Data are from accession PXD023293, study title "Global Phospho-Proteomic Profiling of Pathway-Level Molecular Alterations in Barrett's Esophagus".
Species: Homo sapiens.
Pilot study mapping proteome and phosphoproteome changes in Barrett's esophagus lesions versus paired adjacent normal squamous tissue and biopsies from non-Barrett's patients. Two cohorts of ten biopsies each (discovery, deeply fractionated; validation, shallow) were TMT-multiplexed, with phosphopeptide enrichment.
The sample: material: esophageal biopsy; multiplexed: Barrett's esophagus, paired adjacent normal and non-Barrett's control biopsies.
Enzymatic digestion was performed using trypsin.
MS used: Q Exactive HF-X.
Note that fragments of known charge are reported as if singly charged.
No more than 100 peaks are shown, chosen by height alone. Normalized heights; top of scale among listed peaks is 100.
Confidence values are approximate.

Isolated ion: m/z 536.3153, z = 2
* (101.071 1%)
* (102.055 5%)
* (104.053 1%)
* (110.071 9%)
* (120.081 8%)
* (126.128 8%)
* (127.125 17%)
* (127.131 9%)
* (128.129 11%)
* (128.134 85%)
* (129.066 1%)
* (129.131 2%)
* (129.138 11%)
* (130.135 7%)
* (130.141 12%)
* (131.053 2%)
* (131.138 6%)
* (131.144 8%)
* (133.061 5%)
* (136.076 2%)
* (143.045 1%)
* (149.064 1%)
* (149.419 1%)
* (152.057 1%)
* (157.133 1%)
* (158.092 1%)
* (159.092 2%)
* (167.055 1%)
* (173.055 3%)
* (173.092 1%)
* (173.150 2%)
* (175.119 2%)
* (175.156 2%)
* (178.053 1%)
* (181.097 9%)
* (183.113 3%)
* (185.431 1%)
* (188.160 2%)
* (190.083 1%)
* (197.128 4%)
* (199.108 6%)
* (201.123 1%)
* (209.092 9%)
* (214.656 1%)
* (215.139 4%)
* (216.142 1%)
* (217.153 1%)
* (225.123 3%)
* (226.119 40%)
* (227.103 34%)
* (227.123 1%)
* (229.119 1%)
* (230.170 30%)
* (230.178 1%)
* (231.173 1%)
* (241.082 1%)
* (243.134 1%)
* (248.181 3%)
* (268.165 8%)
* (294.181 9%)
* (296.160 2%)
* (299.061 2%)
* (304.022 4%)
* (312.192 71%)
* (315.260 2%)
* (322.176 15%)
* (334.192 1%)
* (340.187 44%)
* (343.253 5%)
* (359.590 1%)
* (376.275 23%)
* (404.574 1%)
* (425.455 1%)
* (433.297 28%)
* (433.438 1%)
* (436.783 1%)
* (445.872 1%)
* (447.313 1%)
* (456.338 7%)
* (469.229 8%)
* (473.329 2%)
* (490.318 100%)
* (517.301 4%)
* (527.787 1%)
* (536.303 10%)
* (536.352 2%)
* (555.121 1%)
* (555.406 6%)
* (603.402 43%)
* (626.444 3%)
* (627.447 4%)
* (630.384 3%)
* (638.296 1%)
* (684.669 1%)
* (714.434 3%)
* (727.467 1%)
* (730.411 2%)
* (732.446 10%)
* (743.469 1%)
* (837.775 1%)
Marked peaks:
- 376.275: y(1)
- 603.402: y(3)
- 732.446: y(4)
- 243.134: b(2)
- 340.187: b(3)
- 469.229: b(4)
- 714.434: y(4)-18
- 225.123: b(2)-18
- 322.176: b(3)-18
- 102.055: a(1)
- 215.139: a(2)
- 312.192: a(3)
- 101.071: imm(Q)
- 230.170: tag ion
- 126.128: tag reporter
- 127.125: tag reporter
- 127.131: tag reporter
- 128.129: tag reporter
- 128.134: tag reporter
- 129.131: tag reporter
- 129.138: tag reporter
- 130.135: tag reporter
- 130.141: tag reporter
- 131.138: tag reporter
- 131.144: tag reporter
- 216.142: a(2) M+1
- 231.173: tag ion M+1
Putative IDs:
1. [+42.0106]-SLPEVQK[+229.1629], 0.50
2. [+42.0106]-SPLEVQK[+229.1629], 0.25
3. other, 0.25
Two adjacent residues could be the other way round.
Measured neutral mass: 1070.616 Da